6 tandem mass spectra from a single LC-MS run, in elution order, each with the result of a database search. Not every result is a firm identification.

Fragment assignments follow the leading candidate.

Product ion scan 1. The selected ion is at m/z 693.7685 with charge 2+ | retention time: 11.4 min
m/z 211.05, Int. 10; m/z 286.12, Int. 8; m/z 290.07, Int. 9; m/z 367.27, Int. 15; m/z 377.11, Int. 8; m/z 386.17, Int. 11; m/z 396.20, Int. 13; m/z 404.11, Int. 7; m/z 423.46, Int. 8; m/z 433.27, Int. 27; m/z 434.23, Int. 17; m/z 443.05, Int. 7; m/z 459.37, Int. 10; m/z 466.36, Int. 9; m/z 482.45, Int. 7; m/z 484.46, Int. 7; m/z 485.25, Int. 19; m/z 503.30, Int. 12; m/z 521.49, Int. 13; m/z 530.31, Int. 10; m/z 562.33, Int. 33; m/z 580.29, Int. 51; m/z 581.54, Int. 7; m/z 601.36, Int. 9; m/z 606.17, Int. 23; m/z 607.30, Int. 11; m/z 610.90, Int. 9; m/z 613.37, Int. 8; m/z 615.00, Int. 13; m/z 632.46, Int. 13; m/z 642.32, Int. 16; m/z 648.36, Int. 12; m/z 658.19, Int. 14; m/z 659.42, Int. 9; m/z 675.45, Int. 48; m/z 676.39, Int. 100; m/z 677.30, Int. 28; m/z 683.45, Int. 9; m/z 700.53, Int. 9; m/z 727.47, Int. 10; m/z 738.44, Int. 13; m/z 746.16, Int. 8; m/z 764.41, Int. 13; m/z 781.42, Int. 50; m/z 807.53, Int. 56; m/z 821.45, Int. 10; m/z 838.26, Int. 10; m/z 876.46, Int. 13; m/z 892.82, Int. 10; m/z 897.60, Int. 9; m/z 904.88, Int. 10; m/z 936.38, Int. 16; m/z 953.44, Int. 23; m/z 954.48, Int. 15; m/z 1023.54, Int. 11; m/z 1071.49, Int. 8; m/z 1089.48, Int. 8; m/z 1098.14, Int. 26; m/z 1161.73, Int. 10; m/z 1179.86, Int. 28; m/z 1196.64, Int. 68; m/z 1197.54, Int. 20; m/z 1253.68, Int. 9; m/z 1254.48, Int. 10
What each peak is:
m/z 807.53: y9
m/z 954.48: y10 +F
m/z 433.27: b4
m/z 580.29: b5 +F
m/z 781.42: b7 +NS
m/z 953.44: b9 +GD
m/z 1196.64: b12 +SGV
m/z 1253.68: b13 +G
m/z 562.33: b5-H2O
m/z 676.39: b6-H2O
m/z 764.41: b7-NH3
m/z 821.45: b8-NH3
m/z 936.38: b9-NH3
m/z 1023.54: b10-NH3
m/z 1197.54: b12 isotope
Putative peptide: DSETFNSGDSGVGD (confidence 0.99)
PTMs: none
Precursor error: +0.4 ppm

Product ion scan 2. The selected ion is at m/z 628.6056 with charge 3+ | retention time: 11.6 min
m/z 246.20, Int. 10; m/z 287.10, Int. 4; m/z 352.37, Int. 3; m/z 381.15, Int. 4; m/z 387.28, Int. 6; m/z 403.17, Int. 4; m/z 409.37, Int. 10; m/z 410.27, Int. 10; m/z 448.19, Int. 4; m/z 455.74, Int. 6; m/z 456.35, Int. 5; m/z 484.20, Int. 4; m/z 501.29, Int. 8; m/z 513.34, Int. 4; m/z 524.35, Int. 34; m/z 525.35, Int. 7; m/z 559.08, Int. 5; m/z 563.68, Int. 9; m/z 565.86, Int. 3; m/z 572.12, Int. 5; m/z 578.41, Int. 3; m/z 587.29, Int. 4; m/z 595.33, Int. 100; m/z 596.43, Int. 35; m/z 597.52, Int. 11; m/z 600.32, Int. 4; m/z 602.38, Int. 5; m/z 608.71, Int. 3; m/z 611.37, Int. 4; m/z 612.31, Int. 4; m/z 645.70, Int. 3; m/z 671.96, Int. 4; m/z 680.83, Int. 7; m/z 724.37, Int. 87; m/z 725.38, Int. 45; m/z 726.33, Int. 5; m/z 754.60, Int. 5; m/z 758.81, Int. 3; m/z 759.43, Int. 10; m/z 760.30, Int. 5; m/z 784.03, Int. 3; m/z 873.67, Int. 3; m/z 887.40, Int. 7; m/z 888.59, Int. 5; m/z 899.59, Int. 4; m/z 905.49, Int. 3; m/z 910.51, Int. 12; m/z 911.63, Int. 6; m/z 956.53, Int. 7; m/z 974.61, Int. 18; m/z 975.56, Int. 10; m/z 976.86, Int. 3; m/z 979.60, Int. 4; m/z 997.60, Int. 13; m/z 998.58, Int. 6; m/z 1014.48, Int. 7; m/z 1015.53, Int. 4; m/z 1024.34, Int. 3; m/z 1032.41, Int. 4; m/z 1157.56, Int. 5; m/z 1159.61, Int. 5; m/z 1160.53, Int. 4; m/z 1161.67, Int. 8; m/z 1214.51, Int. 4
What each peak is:
m/z 246.20: y2 +AR
m/z 409.37: y3 +Y
m/z 524.35: y4 +D
m/z 595.33: y5 +A
m/z 724.37: y6 +E
m/z 910.51: y7 +W
m/z 455.74: y7^2+
m/z 997.60: y8 +S
m/z 563.68: y9^2+ +Q
m/z 387.28: b3 +KQ(deam)E
m/z 501.29: b4 +N
m/z 759.43: b6 +EE
m/z 887.40: b7 +Q
m/z 974.61: b8 +S
m/z 680.83: b11^2+ +WEA
m/z 956.53: b8-H2O
m/z 602.38: a5
m/z 525.35: y4 isotope
m/z 596.43: y5 isotope
m/z 725.38: y6 isotope
m/z 760.30: b6 isotope
m/z 888.59: b7 isotope
m/z 911.63: y7 isotope
m/z 975.56: b8 isotope
m/z 998.58: y8 isotope
Putative peptide: KQ(deam)ENEEQSWEADYAR (confidence 0.70); else KQEN(deam)EEQSWEADYAR (confidence 0.25)

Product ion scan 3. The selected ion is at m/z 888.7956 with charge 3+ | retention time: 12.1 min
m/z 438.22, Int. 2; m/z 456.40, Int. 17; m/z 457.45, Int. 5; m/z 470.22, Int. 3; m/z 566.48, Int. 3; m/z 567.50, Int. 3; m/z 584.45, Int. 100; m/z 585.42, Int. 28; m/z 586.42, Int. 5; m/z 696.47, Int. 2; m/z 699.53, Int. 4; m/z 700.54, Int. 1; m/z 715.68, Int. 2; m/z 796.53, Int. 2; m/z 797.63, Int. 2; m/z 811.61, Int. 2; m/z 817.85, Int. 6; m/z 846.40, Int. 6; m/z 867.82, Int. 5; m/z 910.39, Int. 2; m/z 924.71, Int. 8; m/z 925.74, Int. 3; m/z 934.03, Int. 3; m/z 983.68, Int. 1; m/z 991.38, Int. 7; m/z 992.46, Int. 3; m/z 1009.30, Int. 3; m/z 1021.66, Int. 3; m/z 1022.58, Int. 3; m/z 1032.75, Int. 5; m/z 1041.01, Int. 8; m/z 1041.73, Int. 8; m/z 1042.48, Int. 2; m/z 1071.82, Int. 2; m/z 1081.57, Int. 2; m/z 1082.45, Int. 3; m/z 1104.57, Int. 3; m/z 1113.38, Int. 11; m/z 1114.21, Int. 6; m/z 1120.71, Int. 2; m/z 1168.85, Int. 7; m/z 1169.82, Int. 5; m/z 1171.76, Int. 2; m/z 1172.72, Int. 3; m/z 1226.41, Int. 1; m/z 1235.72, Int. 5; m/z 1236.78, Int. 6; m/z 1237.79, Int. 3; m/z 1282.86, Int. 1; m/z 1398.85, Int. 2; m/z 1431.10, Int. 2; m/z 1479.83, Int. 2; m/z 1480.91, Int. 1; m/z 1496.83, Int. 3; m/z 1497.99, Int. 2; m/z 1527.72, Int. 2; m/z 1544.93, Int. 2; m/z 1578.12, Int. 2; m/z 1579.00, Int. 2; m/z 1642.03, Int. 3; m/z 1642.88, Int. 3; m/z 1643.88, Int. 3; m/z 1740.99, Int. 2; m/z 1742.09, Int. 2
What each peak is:
m/z 584.45: y5
m/z 699.53: y6 +D
m/z 924.71: y8 +PK
m/z 1168.85: y10 +PF
m/z 1544.93: y14
m/z 991.38: y18^2+
m/z 1113.38: y20^2+ +PM(ox)
m/z 1120.71: b10
m/z 1235.72: b11 +D
m/z 1496.83: b14 +SSS
m/z 1740.99: b16 +PF
m/z 1041.01: b19^2+ +PKD
m/z 566.48: y5-H2O
m/z 567.50: y5-NH3
m/z 1172.72: b22-H2O^2+
m/z 585.42: y5 isotope
m/z 700.54: y6 isotope
m/z 925.74: y8 isotope
m/z 1169.82: y10 isotope
m/z 1497.99: b14 isotope
m/z 1742.09: b16 isotope
Putative peptide: DVPKPM(ox)PQ(deam)PIDSSSPFPKDPALRK (confidence 0.75); else DVP(ox)KPMPQ(deam)PIDSSSPFPKDPALRK (confidence 0.05); else none of these (confidence 0.20)

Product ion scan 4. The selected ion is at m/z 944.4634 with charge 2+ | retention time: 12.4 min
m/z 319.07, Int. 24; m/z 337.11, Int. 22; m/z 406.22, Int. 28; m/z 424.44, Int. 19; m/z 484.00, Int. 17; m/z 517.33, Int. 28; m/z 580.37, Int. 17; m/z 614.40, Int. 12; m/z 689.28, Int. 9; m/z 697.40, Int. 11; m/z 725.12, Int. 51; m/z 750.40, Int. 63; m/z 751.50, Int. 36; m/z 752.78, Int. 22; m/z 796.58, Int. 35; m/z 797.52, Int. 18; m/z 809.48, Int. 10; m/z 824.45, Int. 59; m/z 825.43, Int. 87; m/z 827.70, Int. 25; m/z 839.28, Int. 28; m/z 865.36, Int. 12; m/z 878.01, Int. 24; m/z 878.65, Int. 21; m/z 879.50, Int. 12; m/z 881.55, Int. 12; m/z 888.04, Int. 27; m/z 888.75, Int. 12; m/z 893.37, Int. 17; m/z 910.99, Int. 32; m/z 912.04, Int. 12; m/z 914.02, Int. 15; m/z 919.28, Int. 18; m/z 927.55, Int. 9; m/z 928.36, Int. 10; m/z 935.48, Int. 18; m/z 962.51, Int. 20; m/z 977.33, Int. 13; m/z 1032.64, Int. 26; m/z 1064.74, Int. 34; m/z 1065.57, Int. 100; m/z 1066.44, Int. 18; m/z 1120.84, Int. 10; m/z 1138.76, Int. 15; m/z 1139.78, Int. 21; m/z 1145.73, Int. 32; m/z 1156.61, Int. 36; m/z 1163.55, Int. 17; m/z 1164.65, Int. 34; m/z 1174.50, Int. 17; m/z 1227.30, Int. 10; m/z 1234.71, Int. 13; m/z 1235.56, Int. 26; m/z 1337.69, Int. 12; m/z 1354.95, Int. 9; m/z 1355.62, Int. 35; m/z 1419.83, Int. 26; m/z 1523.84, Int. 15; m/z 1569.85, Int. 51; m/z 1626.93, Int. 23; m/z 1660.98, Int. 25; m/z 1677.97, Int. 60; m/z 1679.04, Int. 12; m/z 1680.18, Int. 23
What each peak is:
m/z 319.07: y3 +GSR
m/z 406.22: y4 +S
m/z 750.40: y7 +SEQ
m/z 878.65: y8 +Q
m/z 977.33: y9 +V
m/z 1064.74: y10 +S
m/z 1163.55: y11 +V
m/z 1234.71: y12 +A
m/z 1523.84: y14 +SW(ox)
m/z 1677.97: y16 +PG
m/z 888.04: y17^2+ +P
m/z 725.12: b7
m/z 824.45: b8 +V
m/z 1138.76: b11 +SVQ
m/z 1569.85: b15
m/z 1626.93: b16 +G
m/z 517.33: y5-NH3
m/z 893.37: b9-H2O
m/z 1337.69: b13-NH3
m/z 337.11: a4
m/z 697.40: a7
m/z 935.48: p-H2O^2+
m/z 751.50: y7 isotope
m/z 879.50: y8 isotope
m/z 1679.04: y16 isotope
Putative peptide: LPPGSW(ox)AVSVQSEQSGSR (confidence 0.55); else LPP(ox)GSWAVSVQSEQSGSR (confidence 0.20); else none of these (confidence 0.25)

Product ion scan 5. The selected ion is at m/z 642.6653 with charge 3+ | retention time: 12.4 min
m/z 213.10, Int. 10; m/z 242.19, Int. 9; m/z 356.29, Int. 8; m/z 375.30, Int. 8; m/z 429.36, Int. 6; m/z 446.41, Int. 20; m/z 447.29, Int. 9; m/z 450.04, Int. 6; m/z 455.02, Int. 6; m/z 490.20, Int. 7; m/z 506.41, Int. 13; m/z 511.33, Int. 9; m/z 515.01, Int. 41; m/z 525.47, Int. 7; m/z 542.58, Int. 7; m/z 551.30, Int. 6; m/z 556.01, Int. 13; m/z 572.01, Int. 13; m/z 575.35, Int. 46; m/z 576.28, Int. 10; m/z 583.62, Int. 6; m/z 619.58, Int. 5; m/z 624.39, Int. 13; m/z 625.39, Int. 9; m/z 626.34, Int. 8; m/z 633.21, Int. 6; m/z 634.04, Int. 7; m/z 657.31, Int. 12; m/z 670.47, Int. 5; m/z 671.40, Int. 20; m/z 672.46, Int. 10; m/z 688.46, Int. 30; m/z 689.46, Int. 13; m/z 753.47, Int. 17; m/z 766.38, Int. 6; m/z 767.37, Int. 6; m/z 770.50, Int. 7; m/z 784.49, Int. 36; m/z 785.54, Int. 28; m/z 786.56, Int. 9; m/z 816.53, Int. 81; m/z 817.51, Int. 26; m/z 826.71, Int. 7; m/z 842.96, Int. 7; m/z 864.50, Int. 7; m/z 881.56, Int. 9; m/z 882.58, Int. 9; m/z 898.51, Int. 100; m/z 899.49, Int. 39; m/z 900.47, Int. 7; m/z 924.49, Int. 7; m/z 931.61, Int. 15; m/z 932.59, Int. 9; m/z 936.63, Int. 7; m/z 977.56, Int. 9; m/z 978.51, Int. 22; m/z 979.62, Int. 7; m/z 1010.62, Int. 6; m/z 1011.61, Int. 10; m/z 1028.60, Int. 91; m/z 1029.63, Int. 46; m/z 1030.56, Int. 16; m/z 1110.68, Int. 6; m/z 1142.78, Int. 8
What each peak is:
m/z 375.30: y3 +VEK
m/z 446.41: y4 +A
m/z 575.35: y5 +E
m/z 688.46: y6 +L
m/z 816.53: y7 +Q
m/z 931.61: y8 +D
m/z 1028.60: y9 +P
m/z 515.01: y9^2+
m/z 1142.78: y10 +N
m/z 572.01: y10^2+
m/z 842.96: y15^2+
m/z 242.19: b2 +LK
m/z 671.40: b6
m/z 784.49: b7 +L
m/z 898.51: b8 +N
m/z 450.04: b8^2+
m/z 1110.68: b10 +PD
m/z 556.01: b10^2+
m/z 429.36: y4-NH3
m/z 670.47: y6-H2O
m/z 1010.62: y9-H2O
m/z 1011.61: y9-NH3
m/z 766.38: b7-H2O
m/z 977.56: b9-H2O
m/z 978.51: b9-NH3
m/z 881.56: b16-H2O^2+ or b8-NH3
m/z 576.28: y5 isotope
m/z 672.46: b6 isotope
m/z 689.46: y6 isotope
m/z 817.51: y7 isotope
m/z 899.49: b8 isotope
m/z 932.59: y8 isotope
m/z 979.62: b9-NH3 isotope
m/z 1029.63: y9 isotope
Putative peptide: LKN(deam)GEQLNPDQLEAVEK (confidence 0.60); else LKNGEQ(deam)LNPDQLEAVEK (confidence 0.35)

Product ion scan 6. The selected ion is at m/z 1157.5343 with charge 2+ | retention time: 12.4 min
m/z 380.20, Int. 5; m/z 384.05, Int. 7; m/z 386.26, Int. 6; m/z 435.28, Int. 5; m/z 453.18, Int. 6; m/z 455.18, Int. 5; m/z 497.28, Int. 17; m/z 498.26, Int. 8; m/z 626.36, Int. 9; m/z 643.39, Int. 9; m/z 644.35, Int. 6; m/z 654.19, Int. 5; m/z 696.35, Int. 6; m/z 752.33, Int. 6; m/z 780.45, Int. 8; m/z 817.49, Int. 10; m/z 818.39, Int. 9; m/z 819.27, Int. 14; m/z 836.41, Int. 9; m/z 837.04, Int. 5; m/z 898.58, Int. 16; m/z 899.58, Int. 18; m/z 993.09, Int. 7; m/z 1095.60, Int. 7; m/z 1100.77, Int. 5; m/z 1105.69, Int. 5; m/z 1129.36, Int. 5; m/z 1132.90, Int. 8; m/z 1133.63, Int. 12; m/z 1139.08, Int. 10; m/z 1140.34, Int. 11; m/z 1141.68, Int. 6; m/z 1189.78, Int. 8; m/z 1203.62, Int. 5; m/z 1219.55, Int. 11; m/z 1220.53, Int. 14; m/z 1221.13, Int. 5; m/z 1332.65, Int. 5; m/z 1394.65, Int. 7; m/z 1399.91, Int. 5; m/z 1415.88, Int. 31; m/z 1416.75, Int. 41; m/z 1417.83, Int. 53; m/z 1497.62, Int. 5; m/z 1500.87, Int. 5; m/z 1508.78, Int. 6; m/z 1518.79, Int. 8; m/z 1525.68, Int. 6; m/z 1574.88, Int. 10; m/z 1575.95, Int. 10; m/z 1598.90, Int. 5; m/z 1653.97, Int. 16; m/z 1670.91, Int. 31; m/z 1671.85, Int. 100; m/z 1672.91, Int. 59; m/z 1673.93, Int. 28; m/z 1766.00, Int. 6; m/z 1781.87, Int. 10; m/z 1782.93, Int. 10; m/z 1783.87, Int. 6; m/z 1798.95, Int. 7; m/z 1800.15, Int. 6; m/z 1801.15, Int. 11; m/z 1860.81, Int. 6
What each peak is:
m/z 1133.63: y9
m/z 1220.53: y10 +S
m/z 1416.75: y12 +PV
m/z 1574.88: y14 +GT
m/z 1671.85: y15 +P
m/z 836.41: y15^2+
m/z 643.39: b6
m/z 898.58: b9 +PGT
m/z 1203.62: y10-NH3
m/z 1500.87: y13-NH3
m/z 1781.87: y16-H2O
m/z 497.28: b5-H2O
m/z 626.36: b6-NH3
m/z 780.45: b8-NH3
m/z 1575.95: y14 isotope
m/z 1672.91: y15 isotope
Putative peptide: EQASVQPGTPVSWEN(deam)NAENQK (confidence 0.20); else EQASVQPGTPVSWENN(deam)AENQK (confidence 0.20); else EQASVQPGTPVSWENNAENQ(deam)K (confidence 0.20); else EQASVQPGTPVSWENNAEN(deam)QK (confidence 0.15); else none of these (confidence 0.25)

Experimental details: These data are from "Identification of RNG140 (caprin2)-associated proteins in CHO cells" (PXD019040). The material is from Rattus norvegicus. The study looks for proteins that associate with the RNA-binding protein RNG140 (caprin2), which is involved in translational regulation. CHO cells stably expressing GFP or RNG140-GFP were immunoprecipitated with anti-GFP, and the co-precipitated proteins were identified by mass spectrometry. Anti-GFP agarose immunoprecipitation from cell lysates, PBS washes, SDS-PAGE with Coomassie staining, excision of gel slices, in-gel trypsin digestion, LC-MS/MS on an LTQ Orbitrap Elite. Recorded for this sample: strain: CHO; material: cells; genotype: stable expression of RNG140-GFP; treatment: anti-GFP immunoprecipitation; extract: immunoprecipitate, in-gel trypsin digest. Protease for the digest: trypsin. The instrument in this experiment was LTQ Orbitrap Elite. Fragment masses are of low resolution, good to about 0.5 m/z.